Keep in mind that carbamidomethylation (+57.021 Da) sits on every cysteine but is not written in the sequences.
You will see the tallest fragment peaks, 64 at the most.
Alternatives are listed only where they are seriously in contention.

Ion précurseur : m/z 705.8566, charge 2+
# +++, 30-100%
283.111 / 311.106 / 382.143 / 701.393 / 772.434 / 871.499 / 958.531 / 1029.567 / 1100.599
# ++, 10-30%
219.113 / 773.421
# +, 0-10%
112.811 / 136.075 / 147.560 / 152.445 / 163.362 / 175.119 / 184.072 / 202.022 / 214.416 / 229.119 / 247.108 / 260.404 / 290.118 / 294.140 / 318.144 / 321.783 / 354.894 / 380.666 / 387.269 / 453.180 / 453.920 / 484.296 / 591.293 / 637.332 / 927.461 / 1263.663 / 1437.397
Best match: M(ox)YAASVANAELVR
Posterior probability: 99%
Mods: oxidation on M1
Elemental formula: C60H99N17O20S
Explained intensity: 84%
Cleavages seen: 9 of 12
Source protein: Ankyrin repeat, SAM and basic leucine zipper domain-containing protein 1 (ASZ1, Q8WWH4)
Position in protein: 84-96
Organism: Homo sapiens
Neutral mass: 1409.699 Da
Interpreted peaks: 136.075 (Imm-Y), 175.119 (y1), 247.108 (b2-CH4SO), 283.111 (a2), 311.106 (b2), 318.144 (b3-CH4SO), 382.143 (b3), 387.269 (y3), 453.180 (b4), 701.393 (y6), 772.434 (y7), 871.499 (y8), 958.531 (y9), 1029.567 (y10), 1100.599 (y11), 1263.663 (y12)

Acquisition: The sample material stems from Homo sapiens. Fragmentation used: HCD.